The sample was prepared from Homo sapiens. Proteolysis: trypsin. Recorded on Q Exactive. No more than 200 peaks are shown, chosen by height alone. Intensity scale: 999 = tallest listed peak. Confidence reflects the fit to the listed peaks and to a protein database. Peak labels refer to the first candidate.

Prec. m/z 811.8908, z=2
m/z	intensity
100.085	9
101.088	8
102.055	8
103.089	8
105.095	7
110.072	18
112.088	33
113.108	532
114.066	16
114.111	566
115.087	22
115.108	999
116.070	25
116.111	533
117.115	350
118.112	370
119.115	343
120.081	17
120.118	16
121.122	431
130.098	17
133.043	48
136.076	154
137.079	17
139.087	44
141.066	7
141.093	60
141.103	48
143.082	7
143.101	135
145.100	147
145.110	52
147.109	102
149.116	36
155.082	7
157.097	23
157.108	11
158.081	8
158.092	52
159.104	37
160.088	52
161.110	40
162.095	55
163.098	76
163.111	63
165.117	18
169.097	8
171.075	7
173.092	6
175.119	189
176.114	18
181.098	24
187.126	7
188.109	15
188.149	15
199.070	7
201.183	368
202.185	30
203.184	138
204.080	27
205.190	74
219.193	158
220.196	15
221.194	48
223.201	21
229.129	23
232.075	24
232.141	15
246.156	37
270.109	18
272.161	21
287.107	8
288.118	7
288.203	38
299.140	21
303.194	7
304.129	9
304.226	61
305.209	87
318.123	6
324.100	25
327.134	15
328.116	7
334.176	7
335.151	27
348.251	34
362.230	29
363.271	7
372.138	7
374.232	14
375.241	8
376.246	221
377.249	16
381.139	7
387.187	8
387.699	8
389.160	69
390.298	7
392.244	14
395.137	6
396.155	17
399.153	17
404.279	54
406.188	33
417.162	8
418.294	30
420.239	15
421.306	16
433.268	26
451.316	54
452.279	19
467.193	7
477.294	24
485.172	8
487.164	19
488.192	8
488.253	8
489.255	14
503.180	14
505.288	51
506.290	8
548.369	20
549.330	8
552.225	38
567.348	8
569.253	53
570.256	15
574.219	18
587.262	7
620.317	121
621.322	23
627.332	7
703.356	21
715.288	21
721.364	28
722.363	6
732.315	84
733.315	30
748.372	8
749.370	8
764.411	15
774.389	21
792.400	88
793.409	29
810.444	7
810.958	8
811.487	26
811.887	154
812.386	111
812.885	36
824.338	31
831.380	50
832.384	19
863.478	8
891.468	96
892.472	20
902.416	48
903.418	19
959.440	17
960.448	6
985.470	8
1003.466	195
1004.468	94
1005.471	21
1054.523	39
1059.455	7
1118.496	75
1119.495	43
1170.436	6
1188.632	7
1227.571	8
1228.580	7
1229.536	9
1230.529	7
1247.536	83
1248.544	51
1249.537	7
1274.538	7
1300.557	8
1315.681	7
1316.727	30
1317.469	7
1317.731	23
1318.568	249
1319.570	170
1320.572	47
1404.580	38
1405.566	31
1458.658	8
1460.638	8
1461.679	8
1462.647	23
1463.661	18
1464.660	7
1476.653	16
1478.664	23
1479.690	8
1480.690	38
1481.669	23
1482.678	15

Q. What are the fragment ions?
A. 102.055 (imm E); 112.088 (imm R-NH3); 113.108 (reporter); 114.111 (reporter); 115.108 (reporter); 116.111 (reporter); 117.115 (reporter); 118.112 (reporter); 119.115 (reporter); 120.118 (reporter); 121.122 (reporter); 133.043 (imm C(cam)); 136.076 (imm Y); 137.079 (imm Y+i); 157.108 (y1-H2O); 158.092 (y1-NH3); 175.119 (y1); 229.129 (y2-NH3); 246.156 (y2); 270.109 (internal DTA-H2O); 272.161 (internal TAV); 288.118 (internal DTA); 334.176 (internal AVY); 348.251 (a1); 376.246 (b1); 377.249 (b1+i); 387.187 (internal DTAV); 389.160 (y3-NH3); 395.137 (internal YC(cam)A); 406.188 (y3); 417.162 (internal EDTA); 477.294 (a2); 487.164 (internal YYC(cam)); 505.288 (b2); 506.290 (b2+i); 552.225 (y4-NH3); 569.253 (y4); 570.256 (y4+i); 620.317 (b3); 621.322 (b3+i); 703.356 (b4-H2O); 715.288 (y5-NH3); 721.364 (b4); 722.363 (b4+i); 732.315 (y5); 733.315 (y5+i); 764.411 (a5); 774.389 (b5-H2O); 792.400 (b5); 793.409 (b5+i); 811.887 (precursor(2+)); 812.386 (precursor(2+)+i); 812.885 (precursor(2+)+2i); 831.380 (y6); 832.384 (y6+i); 863.478 (a6); 891.468 (b6); 892.472 (b6+i); 902.416 (y7); 903.418 (y7+i); 985.470 (y8-H2O); 1003.466 (y8); 1004.468 (y8+i); 1005.471 (y8+2i); 1054.523 (b7); 1118.496 (y9); 1119.495 (y9+i); 1229.536 (y10-H2O); 1230.529 (y10-H2O+i); 1247.536 (y10); 1248.544 (y10+i); 1249.537 (y10+2i)

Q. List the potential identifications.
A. (itraq8)-AEDTAVYYC(cam)AR [0.99]

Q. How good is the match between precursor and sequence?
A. Theoretical m/z = 811.8929, thus error = -2.6 ppm.

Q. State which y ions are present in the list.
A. y1, y2, y3, y4, y5, y6, y7, y8, y9 and y10.

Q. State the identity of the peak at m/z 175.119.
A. You are looking at y1 at m/z 175.119, which corresponds to the last residue (R), charge 1+.

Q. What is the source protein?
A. Immunoglobulin heavy variable 7-4-1 (IGHV7-4-1, A0A0J9YVY3), residues 107 to 117; it is shared, with other genes numbering 10.